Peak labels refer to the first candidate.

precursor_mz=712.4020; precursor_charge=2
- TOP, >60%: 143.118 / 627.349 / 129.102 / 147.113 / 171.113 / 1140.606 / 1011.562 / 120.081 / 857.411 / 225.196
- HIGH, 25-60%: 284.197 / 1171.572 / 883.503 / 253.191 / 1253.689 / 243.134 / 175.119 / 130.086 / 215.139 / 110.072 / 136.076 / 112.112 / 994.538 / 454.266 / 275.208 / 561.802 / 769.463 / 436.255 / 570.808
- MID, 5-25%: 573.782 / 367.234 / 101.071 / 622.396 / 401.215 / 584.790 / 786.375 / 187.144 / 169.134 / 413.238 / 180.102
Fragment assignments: 147.113 y1 +K, 275.208 y2 +K, 622.396 y5 +SFL, 769.463 y6 +F, 883.503 y7 +N, 1011.562 y8 +Q, 1140.606 y9 +E, 570.808 y9++, 1253.689 y10 +L, 627.349 y10++, 171.113 b2 +GI, 284.197 b3 +L, 413.238 b4 +E, 129.102 y1-H2O, 130.086 y1-NH3, 994.538 y8-NH3, 561.802 y9-H2O++, 143.118 a2, 215.139 LE-CO internal, 243.134 LE internal, 101.071 Q immonium, 120.081 F immonium
First choice: GILEQNFSFLKK
Probability correct: 99%
Also possible: none
Modified residues: none; Formula: C67H106N16O18; Monoisotopic mass: 1422.7871 Da; Share of listed intensity explained: 66%; Bonds covered: 8 of 11; Protein: Kismet, isoform C (kis, B7Z002); Residues: 2281-2292; Protein's organism: Drosophila melanogaster

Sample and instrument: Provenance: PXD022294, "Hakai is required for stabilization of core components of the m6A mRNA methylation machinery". The sample comes from Drosophila melanogaster. Conditions of this sample: strain: S2R+; material: cells; genotype: control knockdown (lacZ dsRNA). Proteins were cut into peptides with trypsin. Spectra from Q Exactive Plus, fragmentation method HCD.